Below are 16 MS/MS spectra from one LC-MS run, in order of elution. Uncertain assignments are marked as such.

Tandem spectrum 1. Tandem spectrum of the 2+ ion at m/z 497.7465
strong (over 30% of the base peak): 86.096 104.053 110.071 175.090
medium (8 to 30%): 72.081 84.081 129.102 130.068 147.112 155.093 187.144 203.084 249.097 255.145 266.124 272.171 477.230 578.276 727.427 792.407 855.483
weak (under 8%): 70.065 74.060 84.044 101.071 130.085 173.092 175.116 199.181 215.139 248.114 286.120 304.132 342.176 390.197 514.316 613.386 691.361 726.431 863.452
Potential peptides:
  MATLTSGGEK | 99%
Modifications: none
Monoisotopic mass: 993.4801 Da
Matched intensity: 52%
Cleavages seen: 7 of 9
Stretches of unproven order: G7-E9
Matched peaks: 74.060 (T immonium); 84.044 (E-H2O immonium); 84.081 (K-NH3 immonium); 86.096 (L/I immonium); 104.053 (M immonium); 129.102 (y1-H2O); 130.085 (y1-NH3); 147.112 (y1); 173.092 (internal AT); 175.090 (a2); 187.144 (internal TL-CO); 203.084 (b2); 215.139 (internal TL); 286.120 (b3-H2O); 304.132 (b3); 390.197 (y4); 477.230 (y5); 578.276 (y6); 691.361 (y7); 792.407 (y8); 863.452 (y9)

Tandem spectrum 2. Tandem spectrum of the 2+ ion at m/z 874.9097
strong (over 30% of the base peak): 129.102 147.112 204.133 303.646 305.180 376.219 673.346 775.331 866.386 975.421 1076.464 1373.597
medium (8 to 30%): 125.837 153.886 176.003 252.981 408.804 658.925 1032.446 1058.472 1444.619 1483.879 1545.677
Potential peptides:
  SLC(+57.02)REEAETPAEATGK | 90%
Modifications: carbamidomethylation on C3
Monoisotopic mass: 1747.8047 Da
Matched intensity: 71%
Cleavages seen: 7 of 15
Stretches of unproven order: S1-E6, A7-E8, P10-E12
Matched peaks: 129.102 (y1-H2O); 147.112 (y1); 204.133 (y2); 305.180 (y3); 376.219 (y4); 673.346 (y7); 775.331 (b6); 866.386 (precursor-NH3++); 975.421 (b8); 1058.472 (b9-H2O); 1076.464 (b9); 1373.597 (b12); 1444.619 (b13); 1545.677 (b14)

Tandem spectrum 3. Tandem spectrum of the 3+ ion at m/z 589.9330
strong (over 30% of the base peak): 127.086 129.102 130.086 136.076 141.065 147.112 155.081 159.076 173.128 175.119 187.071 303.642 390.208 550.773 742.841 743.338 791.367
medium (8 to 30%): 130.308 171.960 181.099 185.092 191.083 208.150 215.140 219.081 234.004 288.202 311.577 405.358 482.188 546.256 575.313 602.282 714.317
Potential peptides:
  GEPGPN(+0.98)DVRGGEPDGSAR | 80%
Matched peaks: 159.076 (a2); 175.119 (y1); 187.071 (b2); 390.208 (y4); 482.188 (internal PGPN(+0.98)D); 550.773 (y11++); 602.282 (y6); 714.317 (y14++); 742.841 (y15++); 743.338 (y15++ isotope); 791.367 (y16++)

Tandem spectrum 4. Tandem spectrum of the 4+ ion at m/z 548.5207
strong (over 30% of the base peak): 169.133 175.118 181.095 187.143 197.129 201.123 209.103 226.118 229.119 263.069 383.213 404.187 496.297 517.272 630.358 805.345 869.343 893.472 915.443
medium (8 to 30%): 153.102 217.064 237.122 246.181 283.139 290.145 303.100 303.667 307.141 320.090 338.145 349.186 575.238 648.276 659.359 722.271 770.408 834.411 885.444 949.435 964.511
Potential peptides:
  GDKPVTYEEAHAPHYIAHR | 90%
Modifications: none
Monoisotopic mass: 2190.0606 Da
Matched intensity: 25%
Cleavages seen: 6 of 18
Stretches of unproven order: G1-H11, P13-H14, A17-H18
Matched peaks: 175.118 (y1); 283.139 (b3-H2O); 338.145 (internal EAH); 383.213 (y3); 496.297 (y4); 659.359 (y5); 893.472 (y7); 964.511 (y8)

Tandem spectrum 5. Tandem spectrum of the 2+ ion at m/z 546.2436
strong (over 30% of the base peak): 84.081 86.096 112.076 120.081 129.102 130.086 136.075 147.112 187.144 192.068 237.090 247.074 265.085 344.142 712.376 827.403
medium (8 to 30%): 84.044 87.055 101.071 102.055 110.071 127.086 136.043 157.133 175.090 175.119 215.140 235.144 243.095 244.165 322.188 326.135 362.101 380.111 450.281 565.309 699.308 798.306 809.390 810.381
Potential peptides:
  M(+31.99)TDFDRFK | 90%
Modifications: dioxidation on M1
Monoisotopic mass: 1090.4753 Da
Matched intensity: 56%
Cleavages seen: 6 of 7
Stretches of unproven order: M1-T2
Matched peaks: 84.081 (K-NH3 immonium); 120.081 (F immonium); 129.102 (y1-H2O); 130.086 (y1-NH3); 136.043 (a1); 147.112 (y1); 237.090 (a2); 247.074 (b2-H2O); 265.085 (b2); 362.101 (b3-H2O); 380.111 (b3); 450.281 (y3); 565.309 (y4); 712.376 (y5); 798.306 (b6); 809.390 (y6-H2O); 810.381 (y6-NH3); 827.403 (y6)

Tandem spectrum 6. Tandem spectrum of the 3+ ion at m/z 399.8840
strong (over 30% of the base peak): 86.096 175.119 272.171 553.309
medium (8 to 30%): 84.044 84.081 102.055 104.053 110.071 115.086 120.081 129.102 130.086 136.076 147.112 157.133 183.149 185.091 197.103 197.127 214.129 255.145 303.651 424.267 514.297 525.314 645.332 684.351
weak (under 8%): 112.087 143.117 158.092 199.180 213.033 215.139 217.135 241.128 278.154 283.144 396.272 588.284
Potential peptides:
  GRPLEMIEPR | 99%
Modifications: none
Monoisotopic mass: 1196.6336 Da
Matched intensity: 67%
Cleavages seen: 6 of 9
Stretches of unproven order: G1-R2, P3-L4, I7-E8
Matched peaks: 84.044 (E-H2O immonium); 86.096 (L/I immonium); 102.055 (E immonium); 104.053 (M immonium); 112.087 (R-NH3 immonium); 158.092 (y1-NH3); 175.119 (y1); 197.103 (b2-NH3); 214.129 (b2); 255.145 (y2-NH3); 272.171 (y2); 396.272 (a4); 424.267 (b4); 514.297 (y4); 525.314 (a5); 553.309 (b5); 645.332 (y5); 684.351 (b6)

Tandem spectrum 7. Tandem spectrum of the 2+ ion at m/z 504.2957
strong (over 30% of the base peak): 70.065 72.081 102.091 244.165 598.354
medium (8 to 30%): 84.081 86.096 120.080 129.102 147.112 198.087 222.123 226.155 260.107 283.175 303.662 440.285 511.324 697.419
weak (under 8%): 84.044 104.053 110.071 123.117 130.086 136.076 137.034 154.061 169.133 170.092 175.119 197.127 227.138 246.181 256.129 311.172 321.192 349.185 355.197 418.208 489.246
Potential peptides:
  GT(-18.01)GIVSAPVPK | 85%
Modifications: dehydration on T2
Monoisotopic mass: 1006.5811 Da
Matched intensity: 76%
Cleavages seen: 7 of 10
Stretches of unproven order: G1-G3, P8-V9
Matched peaks: 70.065 (P immonium); 72.081 (V immonium); 84.081 (K-NH3 immonium); 86.096 (L/I immonium); 129.102 (y1-H2O); 130.086 (y1-NH3); 147.112 (y1); 169.133 (internal PV-CO); 170.092 (a3); 197.127 (internal PV); 198.087 (b3); 226.155 (y2-H2O); 227.138 (y2-NH3); 244.165 (y2); 256.129 (internal SAP); 283.175 (a4); 311.172 (b4); 355.197 (internal VSAP); 440.285 (y4); 511.324 (y5); 598.354 (y6); 697.419 (y7)

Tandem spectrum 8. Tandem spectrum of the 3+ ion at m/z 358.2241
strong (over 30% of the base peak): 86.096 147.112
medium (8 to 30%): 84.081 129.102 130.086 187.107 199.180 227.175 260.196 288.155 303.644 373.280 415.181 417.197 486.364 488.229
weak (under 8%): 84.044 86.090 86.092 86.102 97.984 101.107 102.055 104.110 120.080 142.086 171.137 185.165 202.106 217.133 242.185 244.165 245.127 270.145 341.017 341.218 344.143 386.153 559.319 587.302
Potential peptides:
  TK(+58.01)EAVLLLK | 75%
Matched peaks: 84.044 (E-H2O immonium); 84.081 (K-NH3 immonium); 86.096 (L/I immonium); 101.107 (K immonium); 102.055 (E immonium); 129.102 (y1-H2O); 130.086 (y1-NH3); 147.112 (y1); 199.180 (internal LL-CO); 227.175 (internal LL); 242.185 (y2-H2O); 260.196 (y2); 270.145 (b2-H2O); 288.155 (b2); 373.280 (y3); 417.197 (b3); 486.364 (y4); 488.229 (b4); 587.302 (b5)

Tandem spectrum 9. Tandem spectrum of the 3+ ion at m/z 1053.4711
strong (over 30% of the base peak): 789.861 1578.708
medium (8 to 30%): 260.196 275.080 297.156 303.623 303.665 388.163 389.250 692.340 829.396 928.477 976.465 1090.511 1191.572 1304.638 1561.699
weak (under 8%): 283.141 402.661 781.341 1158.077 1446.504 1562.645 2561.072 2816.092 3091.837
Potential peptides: none found

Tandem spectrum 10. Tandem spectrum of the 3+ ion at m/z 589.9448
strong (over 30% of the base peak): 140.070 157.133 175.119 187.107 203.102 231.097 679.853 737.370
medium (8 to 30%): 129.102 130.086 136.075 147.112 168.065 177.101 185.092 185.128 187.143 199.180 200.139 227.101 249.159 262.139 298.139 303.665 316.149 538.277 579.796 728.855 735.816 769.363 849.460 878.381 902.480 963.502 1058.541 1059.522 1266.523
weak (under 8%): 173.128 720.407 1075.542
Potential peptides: none found

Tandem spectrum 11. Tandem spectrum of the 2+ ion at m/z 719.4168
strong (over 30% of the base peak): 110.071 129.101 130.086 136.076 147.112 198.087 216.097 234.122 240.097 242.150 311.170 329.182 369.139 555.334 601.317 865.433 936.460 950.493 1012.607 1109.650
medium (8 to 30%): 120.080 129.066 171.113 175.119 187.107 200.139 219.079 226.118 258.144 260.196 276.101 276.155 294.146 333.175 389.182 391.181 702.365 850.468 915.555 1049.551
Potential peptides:
  QSLPPGLAVK(+58.01)ELK | 65%
Matched peaks: 129.101 (y1-H2O); 130.086 (y1-NH3); 147.112 (y1); 198.087 (b2-H2O); 216.097 (b2); 242.150 (internal GLA); 260.196 (y2); 311.170 (b3-H2O); 329.182 (b3); 555.334 (y10++); 915.555 (y8); 1012.607 (y9); 1109.650 (y10)

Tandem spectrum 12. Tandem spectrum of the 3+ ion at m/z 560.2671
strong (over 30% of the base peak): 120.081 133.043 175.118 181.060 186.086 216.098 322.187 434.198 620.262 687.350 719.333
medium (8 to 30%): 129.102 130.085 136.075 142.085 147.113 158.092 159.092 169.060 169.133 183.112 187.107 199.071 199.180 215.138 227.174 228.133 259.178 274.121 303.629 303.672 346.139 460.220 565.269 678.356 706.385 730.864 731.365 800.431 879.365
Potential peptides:
  K(+58.01)LC(+57.02)LNIC(+57.02)VGESGDR | 75%
Matched peaks: 133.043 (C(cam) immonium); 142.085 (b2-NH3++); 158.092 (y1-NH3); 175.118 (y1); 434.198 (y4); 460.220 (b3); 620.262 (y6); 687.350 (b5); 719.333 (y7); 800.431 (b6); 879.365 (y8)

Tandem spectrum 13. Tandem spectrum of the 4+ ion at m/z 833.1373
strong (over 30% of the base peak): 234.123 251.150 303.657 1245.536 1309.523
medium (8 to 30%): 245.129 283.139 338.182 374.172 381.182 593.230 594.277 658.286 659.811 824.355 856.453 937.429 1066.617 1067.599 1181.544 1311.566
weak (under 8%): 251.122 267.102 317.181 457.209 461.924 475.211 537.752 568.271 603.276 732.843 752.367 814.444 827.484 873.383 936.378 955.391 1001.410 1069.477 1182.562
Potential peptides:
  IHSVDQGAEHMLILSSDGKPFEYDNYSM(+15.99)K isolated at M+2 | 90%
Modifications: oxidation on M28
Monoisotopic mass: 3326.5224 Da
Matched intensity: 52%
Cleavages seen: 10 of 28
Stretches of unproven order: I1-H2, V4-E9, I13-K19, P20-E22, Y23-D24, N25-Y26, S27-K29
Matched peaks: 245.129 (internal PF); 251.150 (b2); 317.181 (y3-CH4SO); 338.182 (b3); 374.172 (internal PFE); 381.182 (y3); 537.752 (b10++); 594.277 (b11-H2O++); 603.276 (b11++); 658.286 (y5); 659.811 (b12++); 936.378 (y7); 937.429 (b9); 1245.536 (y10-CH4SO); 1309.523 (y10)

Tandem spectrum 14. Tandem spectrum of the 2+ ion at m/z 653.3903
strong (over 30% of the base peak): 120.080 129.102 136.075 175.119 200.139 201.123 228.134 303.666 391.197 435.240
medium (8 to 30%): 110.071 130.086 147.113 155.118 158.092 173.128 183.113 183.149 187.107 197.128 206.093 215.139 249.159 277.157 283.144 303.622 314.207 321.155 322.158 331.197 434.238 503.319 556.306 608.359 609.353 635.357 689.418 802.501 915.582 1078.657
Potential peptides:
  NLYIISVK(+58.01)GIK | 70%
Matched peaks: 129.102 (y1-H2O); 130.086 (y1-NH3); 136.075 (Y immonium); 147.113 (y1); 173.128 (internal IS-CO); 183.113 (internal IS-H2O); 187.107 (internal SV); 200.139 (a2); 201.123 (internal IS); 228.134 (b2); 249.159 (internal LY-CO); 277.157 (internal LY); 314.207 (internal IIS); 391.197 (b3); 503.319 (y4); 689.418 (y6); 802.501 (y7); 915.582 (y8); 1078.657 (y9)

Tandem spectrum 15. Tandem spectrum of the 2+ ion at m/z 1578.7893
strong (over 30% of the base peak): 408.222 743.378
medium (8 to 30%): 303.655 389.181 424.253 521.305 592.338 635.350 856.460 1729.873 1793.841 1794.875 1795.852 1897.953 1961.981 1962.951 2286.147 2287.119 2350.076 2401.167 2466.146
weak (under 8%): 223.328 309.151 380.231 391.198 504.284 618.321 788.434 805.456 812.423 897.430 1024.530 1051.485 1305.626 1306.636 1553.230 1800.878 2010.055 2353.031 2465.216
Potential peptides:
  AVPNPVINPYQPAPPSGYFM(+15.99)AAIPQTQNR isolated at M+2 | 60%
Matched peaks: 389.181 (internal PYQ); 408.222 (internal VPNP); 424.253 (internal NPVI); 521.305 (internal PNPVI); 635.350 (internal PNPVIN); 743.378 (y6); 788.434 (b8-NH3); 805.456 (b8); 856.460 (y7); 897.430 (y16++); 1793.841 (y16); 1897.953 (y18-CH4SO); 1961.981 (y18)

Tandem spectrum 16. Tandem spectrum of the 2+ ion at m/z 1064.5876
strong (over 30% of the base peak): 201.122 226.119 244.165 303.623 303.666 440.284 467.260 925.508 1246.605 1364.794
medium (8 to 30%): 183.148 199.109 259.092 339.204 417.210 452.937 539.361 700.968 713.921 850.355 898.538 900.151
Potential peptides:
  SLFSSLEPQIQPVYVPVPK | 90%
Modifications: none
Monoisotopic mass: 2127.1616 Da
Matched intensity: 53%
Cleavages seen: 6 of 18
Stretches of unproven order: S1-L2, F3-E7, P8-Q11, P12-Y14, P16-V17, P18-K19
Matched peaks: 201.122 (b2); 226.119 (internal PQ); 244.165 (y2); 339.204 (internal PQI); 417.210 (b4-H2O); 440.284 (y4); 467.260 (internal PQIQ); 539.361 (y5); 898.538 (y8); 1364.794 (y12)

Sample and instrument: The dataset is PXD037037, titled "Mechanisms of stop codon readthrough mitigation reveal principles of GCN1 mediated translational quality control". Species in the dataset: Caenorhabditis elegans and Homo sapiens. Digestion protease: trypsin. The spectra come from Q Exactive HF, and fragmentation was by HCD.